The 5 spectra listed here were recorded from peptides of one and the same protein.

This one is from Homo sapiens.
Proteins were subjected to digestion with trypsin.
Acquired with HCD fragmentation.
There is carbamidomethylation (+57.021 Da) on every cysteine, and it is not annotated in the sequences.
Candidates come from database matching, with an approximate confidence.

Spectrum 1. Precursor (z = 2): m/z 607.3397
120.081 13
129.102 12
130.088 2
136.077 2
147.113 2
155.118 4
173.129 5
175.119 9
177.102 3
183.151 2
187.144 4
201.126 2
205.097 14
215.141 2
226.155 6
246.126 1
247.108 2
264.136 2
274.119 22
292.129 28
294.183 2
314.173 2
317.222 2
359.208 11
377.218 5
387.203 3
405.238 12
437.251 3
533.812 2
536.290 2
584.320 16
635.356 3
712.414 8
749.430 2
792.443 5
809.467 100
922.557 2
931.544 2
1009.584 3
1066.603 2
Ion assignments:
- y6, 809.467
- b3, 292.129
- b3-H2O, 274.119
- y4, 584.320
- b2, 205.097
- Imm-F, 120.081
- y6^2, 405.238
- y1, 175.119
- y5, 712.414
- int(PK), 226.155
- int(SI-CO), 173.129
- y6-NH3, 792.443
- y3, 437.251
- a2, 177.102
- int(PKFYV), 635.356
- y8, 1009.584
- b4-H2O, 387.203
- y9, 1066.603
- y7, 922.557
- a3, 264.136
- int(SI), 201.126
- int(PKFY), 536.290
- Imm-Y, 136.077
Suggested sequence: FGSIPKFYVR
Certainty: almost certain

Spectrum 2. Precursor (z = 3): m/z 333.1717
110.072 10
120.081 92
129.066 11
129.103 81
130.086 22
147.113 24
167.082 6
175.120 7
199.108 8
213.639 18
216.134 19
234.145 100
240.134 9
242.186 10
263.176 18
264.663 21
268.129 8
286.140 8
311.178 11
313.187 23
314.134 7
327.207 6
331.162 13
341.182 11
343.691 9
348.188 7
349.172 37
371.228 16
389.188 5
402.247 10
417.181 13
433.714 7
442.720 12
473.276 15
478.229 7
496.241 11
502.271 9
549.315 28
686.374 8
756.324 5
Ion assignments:
- y2, 234.145
- Imm-F, 120.081
- y1-H2O, 129.103
- y3, 349.172
- y1, 147.113
- y1-NH3, 130.086
- y2-H2O, 216.134
- b3, 371.228
- y3-H2O, 331.162
- y4, 496.241
- b2, 242.186
- b4, 502.271
- y4-H2O, 478.229
- y6, 756.324
- int(KEM), 389.188
Suggested sequence: LKEMFN(+0.98)SK
Certainty: almost certain

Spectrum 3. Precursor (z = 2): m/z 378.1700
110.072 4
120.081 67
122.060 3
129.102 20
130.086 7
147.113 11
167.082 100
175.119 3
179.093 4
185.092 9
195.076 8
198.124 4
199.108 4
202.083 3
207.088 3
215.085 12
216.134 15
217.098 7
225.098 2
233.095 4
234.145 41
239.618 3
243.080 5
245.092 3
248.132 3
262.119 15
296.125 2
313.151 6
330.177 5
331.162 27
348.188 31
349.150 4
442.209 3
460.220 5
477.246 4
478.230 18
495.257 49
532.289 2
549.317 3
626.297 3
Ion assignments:
- Imm-F, 120.081
- y4, 495.257
- y2, 234.145
- y3, 348.188
- y3-NH3, 331.162
- y1-H2O, 129.102
- y4-NH3, 478.230
- y2-H2O, 216.134
- int(FN), 262.119
- y1, 147.113
- y1-NH3, 130.086
- b2-H2O, 243.080
- y3-H2O, 330.177
- y4-H2O, 477.246
- a2, 233.095
- int(FNS), 349.150
- y4-NH3^2, 239.618
- int(NS), 202.083
- y5, 626.297
- y4^2, 248.132
Suggested sequence: EMFNSK
Certainty: highly likely

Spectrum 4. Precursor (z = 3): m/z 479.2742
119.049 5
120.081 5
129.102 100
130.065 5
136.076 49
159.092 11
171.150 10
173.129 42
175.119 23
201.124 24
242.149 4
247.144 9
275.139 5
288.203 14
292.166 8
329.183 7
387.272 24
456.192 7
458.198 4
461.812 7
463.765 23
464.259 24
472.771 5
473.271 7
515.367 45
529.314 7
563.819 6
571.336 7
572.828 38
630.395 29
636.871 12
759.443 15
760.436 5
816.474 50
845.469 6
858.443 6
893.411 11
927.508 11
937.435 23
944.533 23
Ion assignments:
- y6, 816.474
- Imm-Y, 136.076
- y4, 515.367
- int(SL-CO), 173.129
- y9^2, 572.828
- y5, 630.395
- int(SL), 201.124
- y3, 387.272
- y7-NH3^2, 464.259
- y7, 944.533
- y7-H2O^2, 463.765
- y1, 175.119
- y2, 288.203
- y10^2, 636.871
- Imm-W, 159.092
- y7-NH3, 927.508
- b2, 292.166
- int(SLQ), 329.183
- y8^2, 529.314
- p-H2O^3, 473.271
- y9-H2O^2, 563.819
- b2-NH3, 275.139
- y7^2, 472.771
- int(LQ), 242.149
Suggested sequence: YKSLQWDKVLR
Certainty: almost certain

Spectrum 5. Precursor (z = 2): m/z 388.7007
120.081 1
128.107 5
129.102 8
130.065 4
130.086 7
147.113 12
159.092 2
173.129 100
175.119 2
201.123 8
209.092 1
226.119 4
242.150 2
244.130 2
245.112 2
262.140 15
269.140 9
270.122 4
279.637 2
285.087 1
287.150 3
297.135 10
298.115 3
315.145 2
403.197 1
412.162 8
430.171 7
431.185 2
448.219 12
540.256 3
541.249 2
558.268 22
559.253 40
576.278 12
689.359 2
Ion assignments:
- a2, 173.129
- y4-NH3, 559.253
- y4-H2O, 558.268
- y2, 262.140
- y3, 448.219
- y4, 576.278
- y1, 147.113
- y1-H2O, 129.102
- b2, 201.123
- y1-NH3, 130.086
- int(QWD), 430.171
- int(QW-CO), 287.150
- y2-H2O, 244.130
- y4-H2O^2, 279.637
- int(QW), 315.145
- y5, 689.359
- int(LQ), 242.150
- Imm-W, 159.092
- y2-NH3, 245.112
Suggested sequence: SLQWDK
Certainty: almost certain

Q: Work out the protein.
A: N-acetylgalactosamine kinase (GALK2, Q01415).

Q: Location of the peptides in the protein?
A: LKEMFNSK (22-29), EMFNSK (24-29), FGSIPKFYVR (30-39), YKSLQWDKVLR (257-267), SLQWDK (259-264).

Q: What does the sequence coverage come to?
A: The peptides include 29 of the 458 residues of the protein (6%).